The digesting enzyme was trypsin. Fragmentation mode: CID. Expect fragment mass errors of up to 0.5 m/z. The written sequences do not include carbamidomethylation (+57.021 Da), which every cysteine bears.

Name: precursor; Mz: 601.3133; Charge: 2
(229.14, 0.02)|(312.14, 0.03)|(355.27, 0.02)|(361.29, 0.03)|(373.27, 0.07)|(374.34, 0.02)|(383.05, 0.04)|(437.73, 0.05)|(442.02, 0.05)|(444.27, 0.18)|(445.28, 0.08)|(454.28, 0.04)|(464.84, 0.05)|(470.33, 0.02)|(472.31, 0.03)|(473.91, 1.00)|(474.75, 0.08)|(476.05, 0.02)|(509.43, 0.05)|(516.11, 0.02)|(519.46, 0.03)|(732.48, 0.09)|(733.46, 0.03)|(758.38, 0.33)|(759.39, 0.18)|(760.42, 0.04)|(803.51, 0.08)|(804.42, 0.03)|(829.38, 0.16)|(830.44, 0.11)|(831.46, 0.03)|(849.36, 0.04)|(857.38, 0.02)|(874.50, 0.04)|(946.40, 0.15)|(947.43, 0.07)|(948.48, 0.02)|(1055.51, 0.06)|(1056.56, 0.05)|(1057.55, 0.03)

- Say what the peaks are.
  444.27 -> y(4), 509.43 -> y(9)²⁺, 758.38 -> b(7), 1055.51 -> b(10) +APE, 829.38 -> y(7) or b(8), 759.39 -> b(7)+i, 1056.56 -> b(10)+i

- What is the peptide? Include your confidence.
  - ALSTRNDAPEK (99%)

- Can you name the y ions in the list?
  y4 and y9.